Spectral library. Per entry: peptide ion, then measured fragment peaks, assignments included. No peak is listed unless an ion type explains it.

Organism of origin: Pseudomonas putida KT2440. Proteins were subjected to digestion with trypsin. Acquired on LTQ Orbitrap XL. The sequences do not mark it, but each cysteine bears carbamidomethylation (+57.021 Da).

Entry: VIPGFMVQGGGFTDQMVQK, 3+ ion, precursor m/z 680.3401
147.112 105 y1
155.080 114 int. PG
185.164 999 a2
213.158 208 b2
257.159 99 y2-H2O
258.143 250 y2-NH3
275.170 211 y2
302.148 562 int. PGF
359.172 96 int. MVQ
374.237 120 y3
433.187 567 int. PGFM
505.277 137 y4
532.258 548 int. PGFMV
633.335 172 y5
660.311 174 int. PGFMVQ
748.362 382 y6
849.406 515 y7
913.928 94 y17++
1167.537 428 y11
Confidence in the match: secure, 99%